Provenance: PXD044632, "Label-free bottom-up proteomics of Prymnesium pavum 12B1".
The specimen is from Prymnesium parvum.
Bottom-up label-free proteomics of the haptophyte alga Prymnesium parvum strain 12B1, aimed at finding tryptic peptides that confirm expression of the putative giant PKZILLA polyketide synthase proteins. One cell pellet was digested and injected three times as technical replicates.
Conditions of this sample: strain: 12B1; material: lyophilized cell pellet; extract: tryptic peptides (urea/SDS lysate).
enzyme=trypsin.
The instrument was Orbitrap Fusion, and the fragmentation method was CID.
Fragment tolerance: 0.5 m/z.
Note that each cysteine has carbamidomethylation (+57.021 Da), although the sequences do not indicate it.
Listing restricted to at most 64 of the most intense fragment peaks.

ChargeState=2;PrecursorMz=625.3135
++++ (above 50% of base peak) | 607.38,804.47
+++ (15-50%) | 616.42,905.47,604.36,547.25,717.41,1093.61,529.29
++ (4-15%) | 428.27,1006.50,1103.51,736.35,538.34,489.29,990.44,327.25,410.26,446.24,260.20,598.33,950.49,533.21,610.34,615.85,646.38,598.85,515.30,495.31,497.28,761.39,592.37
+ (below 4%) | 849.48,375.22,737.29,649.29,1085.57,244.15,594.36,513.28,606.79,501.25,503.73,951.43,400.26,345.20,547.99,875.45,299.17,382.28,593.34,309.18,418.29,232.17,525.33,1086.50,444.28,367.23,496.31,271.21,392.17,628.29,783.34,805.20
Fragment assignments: 260.20 is y2+ | 375.22 is y3+ | 489.29 is y4+ | 604.36 is y5+ | 717.41 is y6+ | 804.47 is y7+ | 905.47 is y8+ | 1006.50 is y9+ | 503.73 is y9++ | 1093.61 is y10+ | 547.25 is y10++ | 244.15 is b3+ | 345.20 is b4+ | 446.24 is b5+ | 533.21 is b6+ | 646.38 is b7+ | 761.39 is b8+ | 875.45 is b9+ | 990.44 is b10+ | 1103.51 is b11+ | 538.34 is y10-H2O++ | 327.25 is b4-H2O+ | 428.27 is b5-H2O+ | 515.30 is b6-H2O+ | 1085.57 is b11-H2O+ | 616.42 is prec-H2O++
Ranked matches:
* GVSTTSLDNDIK [0.99]
Chemical formula: C51H88N14O22
Calculated monoisotopic mass: 1248.6198 Da
Error: -5.8 ppm
Share of listed intensity explained: 60%
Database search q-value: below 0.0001
Precursor neutral mass: 1248.612 Da
Residues the ladder does not order: G1-V2